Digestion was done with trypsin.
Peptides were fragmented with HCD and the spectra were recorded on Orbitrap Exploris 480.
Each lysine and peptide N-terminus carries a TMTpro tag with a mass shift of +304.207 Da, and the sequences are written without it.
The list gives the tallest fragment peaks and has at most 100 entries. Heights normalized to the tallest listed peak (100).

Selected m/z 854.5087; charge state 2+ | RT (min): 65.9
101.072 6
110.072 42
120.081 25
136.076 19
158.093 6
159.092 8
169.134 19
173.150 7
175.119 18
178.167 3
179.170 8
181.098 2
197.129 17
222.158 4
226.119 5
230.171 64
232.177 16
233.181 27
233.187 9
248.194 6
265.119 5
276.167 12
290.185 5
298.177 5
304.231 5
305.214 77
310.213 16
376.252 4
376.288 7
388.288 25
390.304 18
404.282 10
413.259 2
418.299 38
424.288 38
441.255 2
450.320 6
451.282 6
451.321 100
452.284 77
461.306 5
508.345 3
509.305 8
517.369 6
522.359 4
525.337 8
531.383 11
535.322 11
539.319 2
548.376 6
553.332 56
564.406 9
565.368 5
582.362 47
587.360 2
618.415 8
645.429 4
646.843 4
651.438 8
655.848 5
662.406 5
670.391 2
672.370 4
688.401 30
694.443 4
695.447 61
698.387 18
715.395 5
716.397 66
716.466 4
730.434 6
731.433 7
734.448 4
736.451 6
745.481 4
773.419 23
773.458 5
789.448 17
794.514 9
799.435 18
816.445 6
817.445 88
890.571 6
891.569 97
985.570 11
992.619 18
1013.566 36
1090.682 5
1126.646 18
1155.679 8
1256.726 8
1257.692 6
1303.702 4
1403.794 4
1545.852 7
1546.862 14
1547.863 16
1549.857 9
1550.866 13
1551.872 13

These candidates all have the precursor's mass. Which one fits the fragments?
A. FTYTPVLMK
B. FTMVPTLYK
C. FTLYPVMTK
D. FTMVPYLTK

A - FTYTPVLMK. Matching the b and y ions to the spectrum gives 15 for A, 6 for B, 6 for C and 6 for D.

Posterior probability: 99%
Annotated peaks: {"y1 +K": 451.321, "y2 +M": 582.362, "y3 +L": 695.447, "y4 +V": 794.514, "y5 +P": 891.569, "y6 +T": 992.619, "y7 +Y": 1155.679, "y8 +T": 1256.726, "b1 +F": 452.284, "b2 +T": 553.332, "b3 +Y": 716.397, "b4 +T": 817.445, "b6 +PV": 1013.566, "b7 +L": 1126.646, "b8 +M": 1257.692, "b2-H2O": 535.322, "b3-H2O": 698.387, "b4-H2O": 799.435, "a1": 424.288, "a2": 525.337, "a3": 688.401, "a4": 789.448, "a6": 985.570, "int. PV-CO": 169.134, "int. PV": 197.129, "int. TY": 265.119, "int. TPV": 298.177, "int. PVL": 310.213, "int. PVLM": 441.255, "imm(F)": 120.081, "imm(Y)": 136.076, "whole tag": 305.214}